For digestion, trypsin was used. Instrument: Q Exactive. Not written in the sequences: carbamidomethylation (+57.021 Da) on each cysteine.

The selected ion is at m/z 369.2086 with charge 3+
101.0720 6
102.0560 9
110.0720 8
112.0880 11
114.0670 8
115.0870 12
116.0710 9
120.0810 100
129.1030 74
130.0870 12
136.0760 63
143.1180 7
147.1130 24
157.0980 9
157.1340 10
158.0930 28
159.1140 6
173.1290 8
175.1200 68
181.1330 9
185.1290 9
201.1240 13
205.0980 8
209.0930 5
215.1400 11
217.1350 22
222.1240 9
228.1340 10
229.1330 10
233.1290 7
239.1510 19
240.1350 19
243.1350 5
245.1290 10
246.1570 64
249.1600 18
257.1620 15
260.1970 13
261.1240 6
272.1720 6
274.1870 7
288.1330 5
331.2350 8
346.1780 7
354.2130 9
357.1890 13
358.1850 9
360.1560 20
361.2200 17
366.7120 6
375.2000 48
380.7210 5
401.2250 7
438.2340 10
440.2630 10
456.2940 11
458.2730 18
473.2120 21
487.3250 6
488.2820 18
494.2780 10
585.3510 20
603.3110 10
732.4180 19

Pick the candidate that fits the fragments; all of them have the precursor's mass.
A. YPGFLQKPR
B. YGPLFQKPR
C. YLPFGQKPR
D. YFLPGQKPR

C; YLPFGQKPR. Matching b and y ions: 3 for A, 2 for B, 5 for C and 3 for D.

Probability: 90%
Ions assigned: Q immonium at 101.0720 | R-NH3 immonium at 112.0880 | F immonium at 120.0810 | Y immonium at 136.0760 | y1-NH3 at 158.0930 | y1 at 175.1200 | a2 at 249.1600 | y2 at 272.1720 | int(QKP) at 354.2130 | y6^2 at 366.7120 | y5 at 585.3510 | y6 at 732.4180